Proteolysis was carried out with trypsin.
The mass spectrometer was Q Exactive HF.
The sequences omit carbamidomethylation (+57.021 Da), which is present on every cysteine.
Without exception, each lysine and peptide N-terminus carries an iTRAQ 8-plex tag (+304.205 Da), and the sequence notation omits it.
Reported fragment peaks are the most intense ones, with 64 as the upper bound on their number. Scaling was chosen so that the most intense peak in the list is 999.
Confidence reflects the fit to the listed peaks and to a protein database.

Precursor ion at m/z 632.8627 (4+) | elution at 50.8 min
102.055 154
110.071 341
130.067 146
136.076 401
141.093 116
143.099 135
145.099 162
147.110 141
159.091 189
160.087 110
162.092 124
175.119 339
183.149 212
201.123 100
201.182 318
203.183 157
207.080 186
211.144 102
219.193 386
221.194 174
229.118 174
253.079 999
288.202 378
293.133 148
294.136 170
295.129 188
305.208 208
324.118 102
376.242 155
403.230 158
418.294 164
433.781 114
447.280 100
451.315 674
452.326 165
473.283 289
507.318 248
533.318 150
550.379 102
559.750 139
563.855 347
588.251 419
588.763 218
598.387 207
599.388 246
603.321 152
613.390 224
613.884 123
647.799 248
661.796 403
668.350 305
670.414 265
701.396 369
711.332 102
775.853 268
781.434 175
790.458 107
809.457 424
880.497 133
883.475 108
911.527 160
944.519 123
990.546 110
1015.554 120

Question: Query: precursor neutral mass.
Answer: 2527.422 Da [(m/z − 1.00728) × 4].

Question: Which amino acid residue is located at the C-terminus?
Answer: Arginine, R.

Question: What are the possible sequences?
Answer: KEFLVNYDPILDGAAVR (prob. 99%)

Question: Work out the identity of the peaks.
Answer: y(1) at 175.119; y(5) at 473.283; y(7) at 701.396; y(9) at 911.527; b(2)++ at 433.781; b(3)++ at 507.318; b(4)++ at 563.855; b(5)++ at 613.390; b(6)++ at 670.414; b(8)++ at 809.457; imm. E at 102.055; imm. Y at 136.076